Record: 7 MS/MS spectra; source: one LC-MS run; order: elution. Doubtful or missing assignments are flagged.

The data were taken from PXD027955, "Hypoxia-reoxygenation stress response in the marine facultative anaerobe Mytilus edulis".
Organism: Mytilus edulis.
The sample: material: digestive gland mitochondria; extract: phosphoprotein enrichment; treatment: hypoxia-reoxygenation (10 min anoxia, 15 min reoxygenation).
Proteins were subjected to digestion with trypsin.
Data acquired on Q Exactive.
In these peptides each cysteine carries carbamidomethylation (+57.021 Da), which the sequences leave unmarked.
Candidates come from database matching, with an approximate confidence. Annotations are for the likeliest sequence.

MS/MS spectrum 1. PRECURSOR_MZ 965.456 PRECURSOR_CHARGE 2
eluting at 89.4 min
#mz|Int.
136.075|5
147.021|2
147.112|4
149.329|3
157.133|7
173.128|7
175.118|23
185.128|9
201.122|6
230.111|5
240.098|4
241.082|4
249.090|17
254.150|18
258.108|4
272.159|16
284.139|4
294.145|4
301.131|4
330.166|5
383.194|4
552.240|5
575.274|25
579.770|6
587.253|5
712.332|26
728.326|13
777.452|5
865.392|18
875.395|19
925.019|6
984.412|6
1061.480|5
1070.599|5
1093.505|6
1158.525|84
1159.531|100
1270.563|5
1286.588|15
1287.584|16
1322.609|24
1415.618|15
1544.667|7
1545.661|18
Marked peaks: {"175.12": "y1", "575.27": "y5", "712.33": "y6", "875.40": "y7", "1061.48": "y8", "1158.53": "y9", "579.77": "y9^2", "1286.59": "y10", "1415.62": "y11", "1544.67": "y12", "185.13": "b2", "272.16": "b3", "254.15": "b3-H2O", "157.13": "a2", "173.13": "int LS-CO", "201.12": "int LS", "230.11": "int EQ-CO", "240.10": "int EQ-H2O", "258.11": "int EQ", "284.14": "int PW", "330.17": "int SLE", "136.08": "imm. Y", "1159.53": "y9 iso1", "1287.58": "y10 iso1", "1545.66": "y12 iso1"}
Shortlist:
  ALSLEEQPWYHGEVDR via the M+1 peak, probability 0.99
PTMs: none; Share of listed intensity explained: 76%; Backbone bonds with an ion: 11 of 15; Taxon: Mytilus edulis

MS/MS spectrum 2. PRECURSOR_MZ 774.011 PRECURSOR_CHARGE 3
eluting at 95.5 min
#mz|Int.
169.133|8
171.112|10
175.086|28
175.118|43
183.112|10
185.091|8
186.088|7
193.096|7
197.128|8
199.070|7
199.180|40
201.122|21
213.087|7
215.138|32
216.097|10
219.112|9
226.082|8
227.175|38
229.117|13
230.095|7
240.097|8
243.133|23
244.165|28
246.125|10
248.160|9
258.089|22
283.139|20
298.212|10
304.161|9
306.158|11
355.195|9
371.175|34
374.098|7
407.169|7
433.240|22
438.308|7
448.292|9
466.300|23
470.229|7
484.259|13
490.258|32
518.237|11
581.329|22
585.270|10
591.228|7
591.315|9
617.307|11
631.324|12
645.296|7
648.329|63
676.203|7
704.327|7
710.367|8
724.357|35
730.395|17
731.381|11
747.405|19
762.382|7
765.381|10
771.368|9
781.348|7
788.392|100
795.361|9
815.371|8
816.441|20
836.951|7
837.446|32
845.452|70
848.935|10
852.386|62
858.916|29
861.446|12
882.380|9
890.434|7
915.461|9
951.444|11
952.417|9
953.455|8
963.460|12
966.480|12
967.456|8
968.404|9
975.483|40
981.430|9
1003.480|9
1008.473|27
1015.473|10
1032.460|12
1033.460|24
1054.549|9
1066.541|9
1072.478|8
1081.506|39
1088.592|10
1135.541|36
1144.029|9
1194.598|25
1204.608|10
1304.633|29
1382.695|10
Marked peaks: {"175.12": "y1", "304.16": "y2", "490.26": "y4", "591.32": "y5", "648.33": "y6", "795.36": "y7", "852.39": "y8", "1072.48": "y10", "371.18": "b3", "484.26": "b4", "631.32": "b5", "730.40": "b6", "890.43": "b7", "788.39": "y8-CH4SO", "1008.47": "y10-CH4SO"}
Shortlist:
  LPCIFVCENNGYGM[Oxidation]GTSVER via the M+1 peak, probability 0.70
  LPCIFVCENN[Deamidated]GYGM[Oxidation]GTSVER, probability 0.25
Taxon: Mytilus edulis

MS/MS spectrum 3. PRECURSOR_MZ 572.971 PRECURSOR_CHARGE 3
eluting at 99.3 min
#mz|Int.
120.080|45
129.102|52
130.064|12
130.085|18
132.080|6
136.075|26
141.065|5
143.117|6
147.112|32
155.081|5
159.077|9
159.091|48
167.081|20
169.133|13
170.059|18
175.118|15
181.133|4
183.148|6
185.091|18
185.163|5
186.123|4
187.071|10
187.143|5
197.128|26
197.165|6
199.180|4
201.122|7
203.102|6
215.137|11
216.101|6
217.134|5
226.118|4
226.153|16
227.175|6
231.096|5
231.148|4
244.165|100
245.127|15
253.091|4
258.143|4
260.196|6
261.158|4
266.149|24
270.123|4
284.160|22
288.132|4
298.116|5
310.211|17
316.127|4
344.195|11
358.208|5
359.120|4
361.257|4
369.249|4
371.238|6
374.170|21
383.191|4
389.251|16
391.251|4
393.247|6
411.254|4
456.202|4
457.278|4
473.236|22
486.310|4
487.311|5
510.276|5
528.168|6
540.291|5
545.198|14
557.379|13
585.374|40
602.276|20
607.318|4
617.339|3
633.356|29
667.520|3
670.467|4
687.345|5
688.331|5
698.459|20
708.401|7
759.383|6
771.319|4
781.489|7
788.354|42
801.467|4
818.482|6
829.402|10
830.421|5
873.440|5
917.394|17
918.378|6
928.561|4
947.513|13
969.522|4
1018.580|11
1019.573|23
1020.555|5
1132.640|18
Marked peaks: {"147.11": "y1", "244.17": "y2", "473.24": "y4", "602.28": "y5", "788.35": "y6", "917.39": "y7", "389.25": "b3", "486.31": "b4", "585.37": "b5", "698.46": "b6", "928.56": "b8", "129.10": "y1-H2O", "130.09": "y1-NH3", "226.15": "y2-H2O", "456.20": "y4-NH3", "771.32": "y6-NH3", "371.24": "b3-H2O", "186.12": "b3-H2O^2", "781.49": "b7-H2O", "391.25": "b7-H2O^2", "361.26": "a3", "557.38": "a5", "670.47": "a6", "310.21": "int PVL", "344.20": "int FPV", "358.21": "int IFP", "359.12": "int END", "457.28": "int IFPV", "545.20": "int WEND", "120.08": "imm. F", "159.09": "imm. W"}
Shortlist:
  KIFPVLTEWENDPK via the M+1 peak, probability 0.99
PTMs: none; Share of listed intensity explained: 50%; Backbone bonds with an ion: 10 of 13; Taxon: Mytilus edulis

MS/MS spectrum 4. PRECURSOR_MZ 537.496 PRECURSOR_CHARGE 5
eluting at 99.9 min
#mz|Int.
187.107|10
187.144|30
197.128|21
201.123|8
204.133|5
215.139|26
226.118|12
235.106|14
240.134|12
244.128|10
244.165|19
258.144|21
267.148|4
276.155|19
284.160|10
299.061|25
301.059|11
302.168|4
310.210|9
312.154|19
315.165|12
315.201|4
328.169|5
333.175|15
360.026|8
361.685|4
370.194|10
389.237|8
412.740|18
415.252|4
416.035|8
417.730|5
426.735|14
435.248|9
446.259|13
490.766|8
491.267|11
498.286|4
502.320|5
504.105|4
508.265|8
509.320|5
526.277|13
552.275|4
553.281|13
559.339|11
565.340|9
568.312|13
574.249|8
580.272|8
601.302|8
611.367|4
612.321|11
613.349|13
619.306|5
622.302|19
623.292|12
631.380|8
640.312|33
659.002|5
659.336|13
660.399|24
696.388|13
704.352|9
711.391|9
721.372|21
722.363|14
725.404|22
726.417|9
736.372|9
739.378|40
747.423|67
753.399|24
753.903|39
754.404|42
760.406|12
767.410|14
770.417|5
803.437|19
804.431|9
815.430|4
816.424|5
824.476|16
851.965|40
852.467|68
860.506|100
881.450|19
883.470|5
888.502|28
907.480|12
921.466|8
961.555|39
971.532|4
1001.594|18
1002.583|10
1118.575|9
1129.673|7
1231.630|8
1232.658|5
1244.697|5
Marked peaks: {"276.16": "y2", "389.24": "y3", "502.32": "y4", "760.41": "y6", "888.50": "y7", "1001.59": "y8", "1129.67": "y9", "565.34": "y9^2", "1244.70": "y10", "696.39": "y11^2", "753.90": "y12^2", "803.44": "y13^2", "851.97": "y14^2", "568.31": "y14^3", "739.38": "b8", "370.19": "b8^2", "852.47": "b9", "426.74": "b9^2", "490.77": "b10^2", "258.14": "y2-H2O", "613.35": "y5-H2O", "907.48": "y15-NH3^2", "721.37": "b8-H2O", "722.36": "b8-NH3", "361.69": "b8-NH3^2", "417.73": "b9-H2O^2", "711.39": "a8", "824.48": "a9", "226.12": "int PGA", "312.15": "int PVD", "328.17": "int NGR", "574.25": "int PVDFD", "491.27": "b10^2 iso1", "754.40": "y12^2 iso1"}
Shortlist:
  VNGRPGASLQPVDFDKIKEELIEK via the M+1 peak, probability 0.99
PTMs: none; Share of listed intensity explained: 39%; Backbone bonds with an ion: 14 of 23; Taxon: Mytilus edulis

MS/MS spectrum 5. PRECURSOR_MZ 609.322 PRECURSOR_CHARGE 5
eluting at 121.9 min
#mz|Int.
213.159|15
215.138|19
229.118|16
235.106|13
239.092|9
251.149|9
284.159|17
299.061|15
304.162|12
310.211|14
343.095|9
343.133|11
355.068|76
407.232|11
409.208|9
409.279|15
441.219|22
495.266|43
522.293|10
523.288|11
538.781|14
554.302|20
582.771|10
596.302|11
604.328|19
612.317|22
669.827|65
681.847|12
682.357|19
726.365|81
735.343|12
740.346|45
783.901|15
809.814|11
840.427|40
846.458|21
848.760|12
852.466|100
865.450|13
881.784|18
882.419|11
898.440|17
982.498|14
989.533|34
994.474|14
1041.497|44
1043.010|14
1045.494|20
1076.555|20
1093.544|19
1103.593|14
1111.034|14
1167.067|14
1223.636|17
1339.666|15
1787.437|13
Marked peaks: {"304.16": "y2", "441.22": "y3", "554.30": "y4", "682.36": "y5", "852.47": "y7", "989.53": "y8", "495.27": "y8^2", "1076.56": "y9", "538.78": "y9^2", "1223.64": "y10", "612.32": "y10^2", "669.83": "y11^2", "726.37": "y12^2", "840.43": "y14^2", "1041.50": "y18^2", "740.35": "y19^3", "848.76": "y22^3", "881.78": "y23^3", "215.14": "b2", "284.16": "b3-H2O", "213.16": "int VL", "229.12": "int EV", "235.11": "int FS", "251.15": "int IH", "310.21": "int PVL", "409.28": "int PVLV"}
Shortlist:
  ITSPVLVIHGTEDEVIDFSHGLQIHER via the M+1 peak, probability 0.99
PTMs: none; Share of listed intensity explained: 62%; Backbone bonds with an ion: 16 of 26; Taxon: Mytilus edulis

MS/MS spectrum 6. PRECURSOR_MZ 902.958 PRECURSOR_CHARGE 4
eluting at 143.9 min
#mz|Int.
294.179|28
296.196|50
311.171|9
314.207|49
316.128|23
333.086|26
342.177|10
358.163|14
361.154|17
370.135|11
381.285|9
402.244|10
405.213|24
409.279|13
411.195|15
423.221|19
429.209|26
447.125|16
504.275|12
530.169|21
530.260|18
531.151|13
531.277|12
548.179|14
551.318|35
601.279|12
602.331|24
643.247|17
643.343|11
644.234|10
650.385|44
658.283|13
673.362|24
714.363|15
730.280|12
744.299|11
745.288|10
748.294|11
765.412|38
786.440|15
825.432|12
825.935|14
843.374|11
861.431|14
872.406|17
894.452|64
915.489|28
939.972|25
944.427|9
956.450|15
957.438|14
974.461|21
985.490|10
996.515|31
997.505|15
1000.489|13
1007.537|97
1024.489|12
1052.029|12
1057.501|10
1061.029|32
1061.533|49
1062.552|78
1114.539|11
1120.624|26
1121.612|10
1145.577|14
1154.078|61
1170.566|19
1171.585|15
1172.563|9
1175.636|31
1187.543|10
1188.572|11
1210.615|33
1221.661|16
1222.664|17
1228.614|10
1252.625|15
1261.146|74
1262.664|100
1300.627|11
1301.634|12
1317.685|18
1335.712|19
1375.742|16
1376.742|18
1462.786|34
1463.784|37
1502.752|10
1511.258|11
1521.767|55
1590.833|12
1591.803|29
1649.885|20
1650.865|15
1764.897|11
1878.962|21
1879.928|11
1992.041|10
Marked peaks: {"294.18": "y2", "423.22": "y3", "551.32": "y4", "650.39": "y5", "765.41": "y6", "894.45": "y7", "1007.54": "y8", "504.28": "y8^2", "1120.62": "y9", "1221.66": "y10", "1335.71": "y11", "1521.77": "y13", "1649.89": "y14", "825.43": "y14^2", "1764.90": "y15", "1878.96": "y16", "939.97": "y16^2", "1992.04": "y17", "996.52": "y17^2", "1061.03": "y18^2", "1154.08": "y19^2", "1210.62": "y20^2", "1261.15": "y21^2", "1317.69": "y22^2", "1511.26": "y26^2", "314.21": "b3", "974.46": "b9", "1188.57": "b11", "1062.55": "b28^3", "405.21": "y3-H2O", "602.33": "y10-H2O^2", "1052.03": "y18-H2O^2", "1145.58": "y19-NH3^2", "1252.63": "y21-NH3^2", "1502.75": "y26-NH3^2", "296.20": "b3-H2O", "409.28": "b4-H2O", "956.45": "b9-H2O", "957.44": "b9-NH3", "1170.57": "b11-H2O", "316.13": "int WE", "333.09": "int CGD", "361.15": "int SLC", "429.21": "int LWE", "447.13": "int CGDN", "530.26": "int TLWE", "825.94": "y14^2 iso1", "1061.53": "y18^2 iso1", "1222.66": "y10 iso1"}
Shortlist:
  LISLCGDNTITLWEINDKGENTILEDVKEFK via the M+1 peak, probability 0.99
PTMs: only the fixed ones; Share of listed intensity explained: 62%; Backbone bonds with an ion: 22 of 30

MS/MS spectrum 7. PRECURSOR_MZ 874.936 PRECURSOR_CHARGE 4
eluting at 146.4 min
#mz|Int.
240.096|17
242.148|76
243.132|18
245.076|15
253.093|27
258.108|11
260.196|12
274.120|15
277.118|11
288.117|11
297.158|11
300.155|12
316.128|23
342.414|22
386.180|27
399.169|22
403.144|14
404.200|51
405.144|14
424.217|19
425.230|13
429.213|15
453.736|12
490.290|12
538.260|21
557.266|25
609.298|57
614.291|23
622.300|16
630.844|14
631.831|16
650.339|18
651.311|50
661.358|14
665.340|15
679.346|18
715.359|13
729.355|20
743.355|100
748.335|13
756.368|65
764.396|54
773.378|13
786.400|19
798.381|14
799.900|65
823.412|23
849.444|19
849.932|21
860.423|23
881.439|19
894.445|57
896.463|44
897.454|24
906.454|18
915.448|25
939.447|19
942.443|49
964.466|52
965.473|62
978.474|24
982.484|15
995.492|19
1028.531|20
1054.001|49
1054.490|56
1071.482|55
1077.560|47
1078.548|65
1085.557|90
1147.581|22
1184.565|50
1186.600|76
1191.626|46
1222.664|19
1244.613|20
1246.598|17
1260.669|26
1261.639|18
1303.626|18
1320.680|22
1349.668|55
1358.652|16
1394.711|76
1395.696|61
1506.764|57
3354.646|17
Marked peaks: {"424.22": "y3", "538.26": "y4", "609.30": "y5", "756.37": "y6", "942.44": "y7", "1071.48": "y8", "1184.57": "y9", "1394.71": "y11", "386.18": "b3", "614.29": "b5", "429.21": "b7^2", "622.30": "b11^2", "743.36": "b13^2", "799.90": "b14^2", "849.44": "b15^2", "1147.58": "b20-H2O^2", "405.14": "int EQM[Oxidation]"}
Shortlist:
  THFIDKDTGVELELVEQM[Oxidation]PLLEWFANNYK via the M+1 peak, probability 0.95
  THFIDKDTGVELELVEQ[Deamidated]M[Oxidation]PLLEWFANNYK, probability 0.05
PTMs: oxidation on M18; Share of listed intensity explained: 26%; Backbone bonds with an ion: 15 of 28; Taxon: Mytilus edulis